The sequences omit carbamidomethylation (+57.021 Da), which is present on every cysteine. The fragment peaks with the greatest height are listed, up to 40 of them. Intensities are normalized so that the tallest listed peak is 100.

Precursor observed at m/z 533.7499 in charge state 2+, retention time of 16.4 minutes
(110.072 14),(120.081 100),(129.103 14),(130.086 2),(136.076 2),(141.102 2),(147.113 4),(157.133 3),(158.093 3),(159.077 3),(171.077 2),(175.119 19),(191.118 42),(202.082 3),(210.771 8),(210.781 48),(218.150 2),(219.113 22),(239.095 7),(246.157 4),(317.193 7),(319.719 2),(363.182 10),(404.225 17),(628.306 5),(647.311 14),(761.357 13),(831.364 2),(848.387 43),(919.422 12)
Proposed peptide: FASNNESAAR
ID confidence: 99%
Modified residues: none | Elemental formula: C43H67N15O17 | Calculated monoisotopic mass: 1065.4839 Da | Intensity explained: 71% | Bond coverage: 8 of 9 | Order not fixed by the main ion series: N5-E6
Assignments:
175.119,y1
246.157,y2
317.193,y3
404.225,y4
647.311,y6
761.357,y7
848.387,y8
919.422,y9
219.113,b2
158.093,y1-NH3
831.364,y8-NH3
191.118,a2
159.077,AS internal
202.082,SN internal
120.081,immonium F

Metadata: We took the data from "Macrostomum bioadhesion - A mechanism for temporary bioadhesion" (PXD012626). The sample was taken from Macrostomum lignano. Sample details: strain: DV1; material: tail tissue; extract: deglycosylated. Enzyme used for proteolysis: trypsin. The instrument in this experiment was Q Exactive; ions were fragmented by HCD.